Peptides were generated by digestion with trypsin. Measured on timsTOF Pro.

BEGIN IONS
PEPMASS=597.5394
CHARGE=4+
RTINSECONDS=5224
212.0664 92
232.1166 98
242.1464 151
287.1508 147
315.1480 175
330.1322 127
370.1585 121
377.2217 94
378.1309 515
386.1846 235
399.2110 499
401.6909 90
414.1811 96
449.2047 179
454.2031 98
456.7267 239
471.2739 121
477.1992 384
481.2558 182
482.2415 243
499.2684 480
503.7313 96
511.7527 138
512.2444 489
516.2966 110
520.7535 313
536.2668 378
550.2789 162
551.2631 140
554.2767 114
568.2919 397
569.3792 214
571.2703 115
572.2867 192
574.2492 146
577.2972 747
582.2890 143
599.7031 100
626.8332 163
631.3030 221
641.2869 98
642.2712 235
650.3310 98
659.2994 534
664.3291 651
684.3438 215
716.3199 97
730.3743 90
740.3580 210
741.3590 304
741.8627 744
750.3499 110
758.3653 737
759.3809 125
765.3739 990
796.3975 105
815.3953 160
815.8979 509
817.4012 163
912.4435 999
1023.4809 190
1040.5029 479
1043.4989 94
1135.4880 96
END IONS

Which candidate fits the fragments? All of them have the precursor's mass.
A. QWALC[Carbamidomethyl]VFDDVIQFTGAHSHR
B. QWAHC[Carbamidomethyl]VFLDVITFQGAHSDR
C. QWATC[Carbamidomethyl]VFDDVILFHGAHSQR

Answer: A
Tally of matched b and y ions: 19 for A, 2 for B and 2 for C.

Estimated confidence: 99%
Peak assignments: a2 (287.1508), b2 (315.1480), internal-DDV (330.1322), internal-FDD (378.1309), b3 (386.1846), y3 (399.2110), y8++ (456.7267), a4 (471.2739), internal-VFDD (477.1992), b4-H2O (481.2558), b4-NH3 (482.2415), b4 (499.2684), y9-H2O++ (511.7527), y9-NH3++ (512.2444), y9++ (520.7535), y4 (536.2668), y10-H2O++ (568.2919), y10++ (577.2972), y11++ (626.8332), a5 (631.3030), b5-H2O (641.2869), b5-NH3 (642.2712), b5 (659.2994), y6 (664.3291), y12++ (684.3438), a6 (730.3743), b6-H2O (740.3580), y13++ (741.8627), b6 (758.3653), y7 (765.3739), y14++ (815.3953), y8 (912.4435), y9-NH3 (1023.4809), y9 (1040.5029), b9 (1135.4880)